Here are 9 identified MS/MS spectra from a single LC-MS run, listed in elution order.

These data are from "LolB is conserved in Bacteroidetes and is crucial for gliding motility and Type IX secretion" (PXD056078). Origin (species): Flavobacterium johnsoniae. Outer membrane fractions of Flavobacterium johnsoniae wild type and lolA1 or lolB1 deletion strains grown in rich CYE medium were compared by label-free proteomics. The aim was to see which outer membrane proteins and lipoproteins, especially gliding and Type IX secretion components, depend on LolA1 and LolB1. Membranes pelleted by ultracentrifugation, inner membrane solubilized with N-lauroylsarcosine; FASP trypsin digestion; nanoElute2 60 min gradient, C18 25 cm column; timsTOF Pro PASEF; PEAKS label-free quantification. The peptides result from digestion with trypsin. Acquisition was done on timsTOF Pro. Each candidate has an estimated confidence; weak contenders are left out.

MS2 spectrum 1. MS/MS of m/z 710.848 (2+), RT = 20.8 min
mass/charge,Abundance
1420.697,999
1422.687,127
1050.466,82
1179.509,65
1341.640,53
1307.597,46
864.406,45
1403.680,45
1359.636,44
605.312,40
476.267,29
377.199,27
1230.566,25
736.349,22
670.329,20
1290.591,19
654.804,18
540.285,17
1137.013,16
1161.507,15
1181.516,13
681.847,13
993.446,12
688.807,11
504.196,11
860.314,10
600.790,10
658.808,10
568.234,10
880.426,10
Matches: {"LKEGEQMEVMAR": 0.99}
Mods: none
Precursor neutral mass: 1419.681 Da
Order not shown by the fragments: M10-R12
Ions assigned: {"y3": 377.199, "y4": 476.267, "y5": 605.312, "y6": 736.349, "y7": 864.406, "y8": 993.446, "y9": 1050.466, "y10-H2O": 1161.507, "y10": 1179.509, "y11-NH3": 1290.591, "y11": 1307.597, "prec": 1420.697}

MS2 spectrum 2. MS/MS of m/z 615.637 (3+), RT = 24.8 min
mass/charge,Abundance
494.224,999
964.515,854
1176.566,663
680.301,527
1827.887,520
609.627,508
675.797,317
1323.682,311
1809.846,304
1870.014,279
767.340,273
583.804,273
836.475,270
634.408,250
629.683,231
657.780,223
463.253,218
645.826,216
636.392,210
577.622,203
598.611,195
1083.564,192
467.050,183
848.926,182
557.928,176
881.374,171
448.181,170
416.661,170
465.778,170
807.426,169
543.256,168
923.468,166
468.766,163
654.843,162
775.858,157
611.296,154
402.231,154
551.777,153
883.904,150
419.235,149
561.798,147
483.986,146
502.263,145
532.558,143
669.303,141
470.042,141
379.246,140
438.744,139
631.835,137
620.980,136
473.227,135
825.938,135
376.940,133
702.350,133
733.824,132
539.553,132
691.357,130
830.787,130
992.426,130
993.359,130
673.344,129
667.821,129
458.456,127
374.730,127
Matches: {"IKHVGVSNENSWGMMR": 0.90}
Mods: none
Precursor neutral mass: 1843.889 Da
Order not shown by the fragments: I1-H3, V4-V6, S7-E9, G13-R16
Ions assigned: {"b3": 379.246, "y4": 494.224, "prec-H2O(3+)": 609.627, "b6": 634.408, "b12-NH3(2+)": 667.821, "y5": 680.301, "y13(2+)": 733.824, "y6": 767.340, "y7": 881.374, "b9": 964.515, "y8-H2O": 992.426}

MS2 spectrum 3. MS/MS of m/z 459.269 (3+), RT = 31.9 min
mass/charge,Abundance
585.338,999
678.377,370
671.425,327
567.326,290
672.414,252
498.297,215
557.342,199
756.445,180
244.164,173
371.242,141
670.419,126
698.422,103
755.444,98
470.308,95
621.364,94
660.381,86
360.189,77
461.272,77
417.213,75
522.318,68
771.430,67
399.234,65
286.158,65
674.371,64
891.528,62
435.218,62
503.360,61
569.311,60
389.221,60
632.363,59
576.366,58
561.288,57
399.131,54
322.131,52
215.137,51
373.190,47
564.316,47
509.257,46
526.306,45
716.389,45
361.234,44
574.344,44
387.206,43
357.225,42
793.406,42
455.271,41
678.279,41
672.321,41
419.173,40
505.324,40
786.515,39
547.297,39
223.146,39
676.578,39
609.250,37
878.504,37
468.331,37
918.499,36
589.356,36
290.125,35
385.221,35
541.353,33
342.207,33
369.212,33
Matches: {"LREVSLGYTIPK": 0.99}
Mods: none
Precursor neutral mass: 1374.785 Da
Order not shown by the fragments: L1-E3, T9-I10, P11-K12
Ions assigned: {"int TI": 215.137, "y2": 244.164, "b7-H2O(2+)": 369.212, "a3": 371.242, "int REV": 385.221, "b3": 399.234, "a4": 470.308, "b4": 498.297, "a5": 557.342, "b5-H2O": 567.326, "b5": 585.338, "y5": 621.364, "y6-H2O": 660.381, "y6": 678.377, "b6": 698.422, "b7": 755.444, "y8": 878.504, "b8": 918.499}

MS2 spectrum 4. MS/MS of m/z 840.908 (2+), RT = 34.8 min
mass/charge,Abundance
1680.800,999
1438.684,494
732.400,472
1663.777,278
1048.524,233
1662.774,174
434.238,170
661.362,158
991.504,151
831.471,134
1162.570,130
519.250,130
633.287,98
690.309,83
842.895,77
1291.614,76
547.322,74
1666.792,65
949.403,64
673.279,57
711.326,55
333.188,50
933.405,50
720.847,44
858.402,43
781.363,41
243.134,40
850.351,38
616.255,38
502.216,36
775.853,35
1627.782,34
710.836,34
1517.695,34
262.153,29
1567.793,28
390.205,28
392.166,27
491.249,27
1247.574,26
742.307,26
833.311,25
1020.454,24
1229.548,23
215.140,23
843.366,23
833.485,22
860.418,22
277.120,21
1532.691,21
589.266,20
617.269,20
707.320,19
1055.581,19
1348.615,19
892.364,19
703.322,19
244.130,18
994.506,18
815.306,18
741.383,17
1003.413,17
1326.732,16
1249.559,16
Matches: {"IEFENGC(cam)VANLTASR": 0.99}
Mods: carbamidomethylation on C7
Precursor neutral mass: 1679.801 Da
Order not shown by the fragments: I1-E2, S14-R15
Ions assigned: {"a2": 215.140, "b2": 243.134, "y2": 262.153, "int EF": 277.120, "y3": 333.188, "b3": 390.205, "y4": 434.238, "a4": 491.249, "b4": 519.250, "y5": 547.322, "b5-NH3": 616.255, "b5": 633.287, "y6": 661.362, "b6-NH3": 673.279, "b6": 690.309, "y13-H2O(2+)": 710.836, "y13-NH3(2+)": 711.326, "y7": 732.400, "y14-NH3(2+)": 775.853, "y8": 831.471, "b7-NH3": 833.311, "b7": 850.351, "b8": 949.403, "y9": 991.504, "b9-NH3": 1003.413, "b9": 1020.454, "y10": 1048.524, "y11": 1162.570, "b11-H2O": 1229.548, "b11": 1247.574, "y12": 1291.614, "b12": 1348.615, "y13": 1438.684, "prec": 1680.800}

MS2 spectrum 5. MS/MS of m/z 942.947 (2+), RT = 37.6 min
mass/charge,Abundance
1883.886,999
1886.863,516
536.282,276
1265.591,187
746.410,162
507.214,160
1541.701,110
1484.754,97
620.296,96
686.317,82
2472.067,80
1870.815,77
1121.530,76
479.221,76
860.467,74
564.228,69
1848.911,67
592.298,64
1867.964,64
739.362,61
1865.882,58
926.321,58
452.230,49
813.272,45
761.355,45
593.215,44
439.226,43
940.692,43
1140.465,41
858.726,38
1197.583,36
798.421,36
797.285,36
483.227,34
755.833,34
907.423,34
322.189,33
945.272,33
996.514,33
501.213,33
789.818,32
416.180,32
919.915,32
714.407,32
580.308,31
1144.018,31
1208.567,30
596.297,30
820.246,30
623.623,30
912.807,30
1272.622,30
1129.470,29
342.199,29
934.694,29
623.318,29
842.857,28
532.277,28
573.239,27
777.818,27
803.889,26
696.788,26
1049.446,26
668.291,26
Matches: {"LDDYIGSTC(cam)NPLPYTR": 0.99}
Mods: carbamidomethylation on C9
Precursor neutral mass: 1883.879 Da
Order not shown by the fragments: L1-Y4, T8-C9, P11-L12, Y14-R16
Ions assigned: {"y3": 439.226, "b4": 507.214, "y4": 536.282, "a5": 592.298, "b5": 620.296, "y6": 746.410, "y7": 860.467, "y9": 1121.530, "y10": 1208.567, "y11": 1265.591}

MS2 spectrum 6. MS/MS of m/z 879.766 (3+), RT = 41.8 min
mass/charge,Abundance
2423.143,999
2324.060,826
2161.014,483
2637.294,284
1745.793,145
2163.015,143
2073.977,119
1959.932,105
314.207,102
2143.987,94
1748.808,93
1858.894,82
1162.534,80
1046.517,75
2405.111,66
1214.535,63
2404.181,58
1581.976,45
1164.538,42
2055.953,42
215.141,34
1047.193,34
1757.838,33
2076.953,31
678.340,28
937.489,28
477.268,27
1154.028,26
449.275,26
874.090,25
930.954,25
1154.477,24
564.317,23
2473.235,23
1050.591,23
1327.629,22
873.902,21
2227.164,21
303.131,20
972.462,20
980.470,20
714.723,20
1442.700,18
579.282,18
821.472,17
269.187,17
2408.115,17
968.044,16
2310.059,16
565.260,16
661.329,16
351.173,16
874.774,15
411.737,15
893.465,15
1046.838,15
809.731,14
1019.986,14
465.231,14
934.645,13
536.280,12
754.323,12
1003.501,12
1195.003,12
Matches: {"TIVYSNTLSSEDYDIDGSLFNKR": 0.90}
Mods: none
Precursor neutral mass: 2636.276 Da
Order not shown by the fragments: T1-I2, S5-N6, S9-E11, D12-D16, G17-L19, F20-R23
Ions assigned: {"b2": 215.141, "int SNT": 303.131, "b3": 314.207, "a4": 449.275, "b4": 477.268, "y4": 564.317, "b6-NH3": 661.329, "b6": 678.340, "y7": 821.472, "prec-NH3(3+)": 874.090, "y17(2+)": 980.470, "y20-NH3(2+)": 1154.028, "y20(2+)": 1162.534, "y12": 1442.700, "y15": 1745.793, "y16": 1858.894, "y17": 1959.932, "b19-H2O": 2055.953, "b19": 2073.977, "y19-NH3": 2143.987, "y19": 2161.014, "y20": 2324.060, "y21-H2O": 2405.111, "y21": 2423.143}

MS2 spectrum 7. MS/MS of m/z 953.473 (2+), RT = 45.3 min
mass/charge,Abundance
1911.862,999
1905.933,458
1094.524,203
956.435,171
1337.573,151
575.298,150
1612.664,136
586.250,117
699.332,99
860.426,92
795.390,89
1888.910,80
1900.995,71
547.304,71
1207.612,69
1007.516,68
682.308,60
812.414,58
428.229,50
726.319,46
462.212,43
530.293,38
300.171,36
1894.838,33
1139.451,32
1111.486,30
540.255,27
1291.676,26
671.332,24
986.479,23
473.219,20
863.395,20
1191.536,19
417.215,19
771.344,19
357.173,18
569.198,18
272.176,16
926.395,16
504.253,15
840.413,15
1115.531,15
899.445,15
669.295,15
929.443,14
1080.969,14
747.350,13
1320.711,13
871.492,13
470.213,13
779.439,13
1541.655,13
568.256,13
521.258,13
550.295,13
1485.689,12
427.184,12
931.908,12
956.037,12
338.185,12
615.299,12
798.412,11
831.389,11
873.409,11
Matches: {"NLDNEIISFSENINQR": 0.90}
Mods: none
Precursor neutral mass: 1904.931 Da
Order not shown by the fragments: N1-E5, S10-I13, N14-R16
Ions assigned: {"y3": 417.215, "y8(2+)": 504.253, "b5": 586.250, "b6-NH3": 682.308, "b6": 699.332, "b7-NH3": 795.390, "b7": 812.414, "y14-NH3(2+)": 831.389, "y7": 860.426, "b8": 899.445, "y9": 1094.524, "b10-H2O": 1115.531, "y10": 1207.612, "y11": 1320.711, "prec": 1905.933}

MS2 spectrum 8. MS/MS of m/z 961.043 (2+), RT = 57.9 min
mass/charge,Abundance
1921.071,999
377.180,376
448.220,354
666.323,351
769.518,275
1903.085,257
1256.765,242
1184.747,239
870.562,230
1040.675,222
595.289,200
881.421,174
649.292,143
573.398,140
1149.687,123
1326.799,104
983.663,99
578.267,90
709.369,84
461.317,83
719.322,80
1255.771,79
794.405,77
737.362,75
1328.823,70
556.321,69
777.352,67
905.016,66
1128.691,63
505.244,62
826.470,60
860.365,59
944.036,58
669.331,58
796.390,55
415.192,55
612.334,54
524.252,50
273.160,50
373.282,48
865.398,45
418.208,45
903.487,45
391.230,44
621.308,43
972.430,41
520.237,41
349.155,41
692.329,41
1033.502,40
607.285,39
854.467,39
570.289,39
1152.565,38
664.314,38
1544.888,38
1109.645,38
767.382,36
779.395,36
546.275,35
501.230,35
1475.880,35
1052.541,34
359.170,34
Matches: {"NYVAFAAGSGITPVLSILK": 0.99}
Mods: none
Precursor neutral mass: 1920.071 Da
Order not shown by the fragments: N1-V3, G8-S9, P13-V14, L15-S16, I17-K19
Ions assigned: {"b3-H2O": 359.170, "y3": 373.282, "b3": 377.180, "b4": 448.220, "y5": 573.398, "b5-NH3": 578.267, "b5": 595.289, "b6-NH3": 649.292, "b6": 666.323, "a7": 709.369, "b7": 737.362, "y7": 769.518, "b8-NH3": 777.352, "y8": 870.562, "b9": 881.421, "y9": 983.663, "b11-H2O": 1033.502, "y10": 1040.675, "b12": 1152.565, "y12": 1184.747, "y13": 1255.771, "y14": 1326.799, "y16": 1544.888, "prec": 1921.071}

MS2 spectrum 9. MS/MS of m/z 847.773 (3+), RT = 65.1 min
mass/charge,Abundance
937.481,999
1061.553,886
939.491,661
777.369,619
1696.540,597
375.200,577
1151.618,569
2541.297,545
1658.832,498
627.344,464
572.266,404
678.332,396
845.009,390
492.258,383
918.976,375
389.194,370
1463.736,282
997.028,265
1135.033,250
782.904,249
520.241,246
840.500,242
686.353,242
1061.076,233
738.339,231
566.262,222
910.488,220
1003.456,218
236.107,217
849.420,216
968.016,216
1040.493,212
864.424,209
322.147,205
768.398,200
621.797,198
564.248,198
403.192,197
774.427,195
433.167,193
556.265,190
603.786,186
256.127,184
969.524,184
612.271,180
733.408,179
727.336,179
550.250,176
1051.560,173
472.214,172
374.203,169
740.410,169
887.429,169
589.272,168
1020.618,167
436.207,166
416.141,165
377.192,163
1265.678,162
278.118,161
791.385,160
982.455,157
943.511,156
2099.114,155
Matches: {"VSSFEGVAAETAGALTLYFTEHLK": 0.90}
Mods: none
Precursor neutral mass: 2540.297 Da
Order not shown by the fragments: V1-E5, V7-A8, A9-L15, T16-L17, T20-K24
Ions assigned: {"b3-H2O": 256.127, "b4-H2O": 403.192, "b5": 550.250, "b6-H2O": 589.272, "y5": 627.344, "y6": 774.427, "b8": 777.369, "y7": 937.481, "y18(2+)": 968.016, "y9": 1151.618, "prec": 2541.297}